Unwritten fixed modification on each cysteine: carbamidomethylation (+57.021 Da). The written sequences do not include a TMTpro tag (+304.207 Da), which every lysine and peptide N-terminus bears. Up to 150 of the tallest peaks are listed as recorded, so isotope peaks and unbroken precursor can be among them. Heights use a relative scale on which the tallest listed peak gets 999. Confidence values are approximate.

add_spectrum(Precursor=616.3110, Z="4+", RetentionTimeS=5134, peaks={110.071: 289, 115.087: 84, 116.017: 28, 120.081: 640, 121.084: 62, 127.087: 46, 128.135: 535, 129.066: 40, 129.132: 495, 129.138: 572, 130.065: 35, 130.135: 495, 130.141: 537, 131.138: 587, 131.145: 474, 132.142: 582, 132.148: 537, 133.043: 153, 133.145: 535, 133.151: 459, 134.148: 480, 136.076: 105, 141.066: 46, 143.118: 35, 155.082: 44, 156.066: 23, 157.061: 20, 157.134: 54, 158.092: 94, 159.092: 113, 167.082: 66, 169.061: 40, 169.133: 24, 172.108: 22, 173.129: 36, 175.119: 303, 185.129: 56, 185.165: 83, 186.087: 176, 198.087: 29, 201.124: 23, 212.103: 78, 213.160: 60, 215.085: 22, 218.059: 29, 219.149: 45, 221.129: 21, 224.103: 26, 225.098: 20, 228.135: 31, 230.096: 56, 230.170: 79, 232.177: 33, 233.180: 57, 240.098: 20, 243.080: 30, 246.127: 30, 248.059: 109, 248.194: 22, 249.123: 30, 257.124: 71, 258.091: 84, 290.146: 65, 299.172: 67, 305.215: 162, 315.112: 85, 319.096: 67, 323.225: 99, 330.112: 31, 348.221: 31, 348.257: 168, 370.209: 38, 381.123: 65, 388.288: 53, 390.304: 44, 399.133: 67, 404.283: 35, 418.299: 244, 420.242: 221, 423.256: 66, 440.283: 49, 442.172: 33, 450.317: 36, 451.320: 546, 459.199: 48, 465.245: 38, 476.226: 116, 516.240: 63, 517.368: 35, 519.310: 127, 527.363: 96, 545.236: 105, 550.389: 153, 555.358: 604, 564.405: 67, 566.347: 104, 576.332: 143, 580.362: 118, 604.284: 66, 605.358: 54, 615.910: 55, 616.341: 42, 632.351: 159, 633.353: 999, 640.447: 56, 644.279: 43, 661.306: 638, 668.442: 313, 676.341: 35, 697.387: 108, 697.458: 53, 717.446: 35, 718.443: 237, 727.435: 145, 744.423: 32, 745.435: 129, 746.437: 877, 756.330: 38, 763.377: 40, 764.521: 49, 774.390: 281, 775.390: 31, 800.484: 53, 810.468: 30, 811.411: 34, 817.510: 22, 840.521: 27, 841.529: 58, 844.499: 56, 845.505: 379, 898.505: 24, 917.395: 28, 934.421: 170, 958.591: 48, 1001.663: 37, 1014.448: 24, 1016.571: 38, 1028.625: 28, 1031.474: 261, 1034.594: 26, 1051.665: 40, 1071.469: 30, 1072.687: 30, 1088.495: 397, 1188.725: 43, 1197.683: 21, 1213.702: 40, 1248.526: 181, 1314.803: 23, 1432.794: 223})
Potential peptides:
1) DVGGIVLANACGPCIGQWDR (prob. 99%)
PTMs: only the fixed ones; Intensity explained: 65%; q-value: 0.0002; Taxon: Rattus norvegicus
Identified fragments:
ion	m/z
internal-GP-CO	127.087
reporter ion	128.135
reporter ion	129.132
reporter ion	129.138
reporter ion	130.135
reporter ion	130.141
reporter ion	131.138
reporter ion	131.145
reporter ion	132.142
reporter ion	132.148
immonium C(cam)	133.043
reporter ion	133.145
reporter ion	133.151
reporter ion	134.148
internal-GP	155.082
internal-LA-CO	157.134
y1-NH3	158.092
immonium W	159.092
y1	175.119
internal-LA	185.129
internal-IV-CO	185.165
internal-AN	186.087
internal-IV	213.160
internal-CG	218.059
internal-GGI	228.135
internal-PC-CO	230.096
internal-ANA	257.124
internal-PC	258.091
y2	290.146
internal-LAN	299.172
whole tag	305.215
internal-CGP	315.112
internal-LANA	370.209
b1	420.242
y3-NH3	459.199
y3	476.226
y8(2+)	516.240
b2	519.310
b3	576.332
y4	604.284
a4	605.358
b4	633.353
y5-NH3	644.279
y5	661.306
a5	718.443
b5	746.437
y6	774.390
y6 iso1	775.390
a6	817.510
b6	845.505
y7-NH3	917.395
y7	934.421
b7	958.591
y8-NH3	1014.448
y8	1031.474
y9-NH3	1071.469
y9	1088.495
b10-NH3	1197.683
y10	1248.526

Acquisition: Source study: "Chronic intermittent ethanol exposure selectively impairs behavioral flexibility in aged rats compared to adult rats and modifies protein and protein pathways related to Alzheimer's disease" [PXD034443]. Derived from Rattus norvegicus. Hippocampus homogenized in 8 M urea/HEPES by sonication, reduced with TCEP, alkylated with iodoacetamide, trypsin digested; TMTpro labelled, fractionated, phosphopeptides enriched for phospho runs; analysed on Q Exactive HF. Conditions of this sample: material: hippocampus; time: aged (70 weeks old at start); tmt mix: ethanol gavage and water gavage rats; fraction: 4. Proteolysis: trypsin. The instrument in this experiment was Q Exactive HF.